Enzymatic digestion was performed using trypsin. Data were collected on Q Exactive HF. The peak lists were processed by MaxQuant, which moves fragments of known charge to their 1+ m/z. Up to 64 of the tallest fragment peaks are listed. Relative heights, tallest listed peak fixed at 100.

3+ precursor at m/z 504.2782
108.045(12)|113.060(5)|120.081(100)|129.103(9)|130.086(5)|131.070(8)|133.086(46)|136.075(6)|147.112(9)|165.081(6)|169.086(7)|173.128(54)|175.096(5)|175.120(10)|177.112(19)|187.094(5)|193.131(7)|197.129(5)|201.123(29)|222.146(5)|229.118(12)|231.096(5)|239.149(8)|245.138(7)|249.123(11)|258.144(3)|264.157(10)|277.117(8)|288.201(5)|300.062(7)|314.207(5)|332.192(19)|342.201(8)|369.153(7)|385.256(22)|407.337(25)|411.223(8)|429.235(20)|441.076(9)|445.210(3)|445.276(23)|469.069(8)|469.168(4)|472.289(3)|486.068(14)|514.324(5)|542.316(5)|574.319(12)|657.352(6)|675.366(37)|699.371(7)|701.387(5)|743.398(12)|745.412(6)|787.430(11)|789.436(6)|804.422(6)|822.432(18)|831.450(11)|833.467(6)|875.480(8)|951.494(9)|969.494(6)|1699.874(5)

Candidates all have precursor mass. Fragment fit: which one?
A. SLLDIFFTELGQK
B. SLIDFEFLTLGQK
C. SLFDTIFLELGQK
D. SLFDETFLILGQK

SLLDIFFTELGQK, choice A.

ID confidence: 99%
Explained peaks: 120.081 is imm(F); 129.103 is y1-H2O; 130.086 is y1-NH3; 147.112 is y1; 173.128 is a2; 201.123 is b2; 229.118 is int(LD); 231.096 is int(TE); 249.123 is int(FT); 258.144 is y2-NH3; 314.207 is b3; 332.192 is y3; 342.201 is int(LLD); 411.223 is b4-H2O; 429.235 is b4; 445.276 is y4; 514.324 is a5; 542.316 is b5; 574.319 is y5; 657.352 is y6-H2O; 675.366 is y6; 804.422 is y7-H2O; 822.432 is y7; 951.494 is y8-H2O; 969.494 is y8